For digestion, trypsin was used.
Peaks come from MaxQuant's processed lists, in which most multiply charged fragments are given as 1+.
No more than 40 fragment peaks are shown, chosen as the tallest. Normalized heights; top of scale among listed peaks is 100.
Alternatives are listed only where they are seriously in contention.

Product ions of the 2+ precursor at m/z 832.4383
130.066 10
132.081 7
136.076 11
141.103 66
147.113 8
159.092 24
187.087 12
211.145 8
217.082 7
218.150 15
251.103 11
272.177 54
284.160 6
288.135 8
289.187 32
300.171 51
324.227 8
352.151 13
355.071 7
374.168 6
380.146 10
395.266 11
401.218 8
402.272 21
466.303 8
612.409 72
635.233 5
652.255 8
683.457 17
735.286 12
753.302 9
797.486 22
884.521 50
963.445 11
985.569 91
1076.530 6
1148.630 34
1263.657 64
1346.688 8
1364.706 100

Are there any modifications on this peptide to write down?
Yes. What should be reported: deamidation on N4.

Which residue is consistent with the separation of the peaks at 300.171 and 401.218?
The gap amounts to 101.047; the matching residue is threonine (T) at residue mass 101.048.

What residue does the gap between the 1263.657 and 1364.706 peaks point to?
Spacing 101.049 -> threonine (T), residue mass 101.048.

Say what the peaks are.
Y immonium at 136.08; y1+ at 147.11; W immonium at 159.09; internal PI at 211.15; internal TN[Deamidated] at 217.08; y2+ at 218.15; a2+ at 272.18; internal WT at 288.14; y3+ at 289.19; b2+ at 300.17; internal PII at 324.23; internal YTS at 352.15; internal TSNA at 374.17; internal TN[Deamidated]Y at 380.15; internal APII at 395.27; b3+ at 401.22; y4+ at 402.27; internal PIIAA at 466.30; y6+ at 612.41; y8+ at 797.49; y9+ at 884.52; y10+ at 985.57; y11+ at 1148.63; y12+ at 1263.66; y13-H2O+ at 1346.69; y13+ at 1364.71

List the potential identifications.
IWTN[Deamidated]YTSNAPIIAAK - 99%

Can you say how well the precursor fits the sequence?
The theoretical value, m/z 832.4381, yields a relative error of +0.2 ppm.

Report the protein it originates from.
Staphylococcal nuclease domain-containing protein 1 (LOC113498757, A0A7E5W287, Trichoplusia ni), residues 309 to 323.

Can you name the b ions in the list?
b2 and b3.